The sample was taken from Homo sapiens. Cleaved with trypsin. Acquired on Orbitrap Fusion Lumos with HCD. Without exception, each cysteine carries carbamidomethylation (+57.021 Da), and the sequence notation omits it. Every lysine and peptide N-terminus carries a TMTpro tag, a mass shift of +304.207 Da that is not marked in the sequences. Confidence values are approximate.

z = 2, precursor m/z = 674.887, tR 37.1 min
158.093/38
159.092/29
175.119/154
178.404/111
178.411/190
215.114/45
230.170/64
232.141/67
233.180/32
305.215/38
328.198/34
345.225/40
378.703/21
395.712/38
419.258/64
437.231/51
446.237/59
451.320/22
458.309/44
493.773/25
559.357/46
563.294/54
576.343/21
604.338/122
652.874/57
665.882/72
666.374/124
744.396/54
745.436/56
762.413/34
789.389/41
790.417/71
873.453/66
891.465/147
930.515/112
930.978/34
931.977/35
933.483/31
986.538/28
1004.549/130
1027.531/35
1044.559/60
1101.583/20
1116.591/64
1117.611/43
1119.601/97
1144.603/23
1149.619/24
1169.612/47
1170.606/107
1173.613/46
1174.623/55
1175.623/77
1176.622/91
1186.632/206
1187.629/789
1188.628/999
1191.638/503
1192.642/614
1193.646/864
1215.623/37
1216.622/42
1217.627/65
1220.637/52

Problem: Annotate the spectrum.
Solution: 175.119 [y1]; 232.141 [y2]; 345.225 [y3]; 458.309 [y4]; 559.357 [y5]; 745.436 [y6]; 930.515 [y8]; 419.258 [b1]; 604.338 [b3]; 790.417 [b4]; 891.465 [b5]; 1004.549 [b6]; 158.093 [y1-NH3]; 215.114 [y2-NH3]; 328.198 [y3-NH3]; 873.453 [b5-H2O]; 986.538 [b6-H2O]; 576.343 [a3]; 665.882 [prec-H2O++]; 666.374 [prec-NH3++]; 159.092 [imm W]; 305.215 [cleaved tag]

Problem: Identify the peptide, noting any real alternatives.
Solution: NGQWTLIGR
Match confidence: 99%
Not ruled out: none in contention

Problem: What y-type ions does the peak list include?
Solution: y1, y2, y3, y4, y5, y6 and y8.

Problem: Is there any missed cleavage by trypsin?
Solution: The peptide contains none.

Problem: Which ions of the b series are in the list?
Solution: b1, b3, b4, b5 and b6.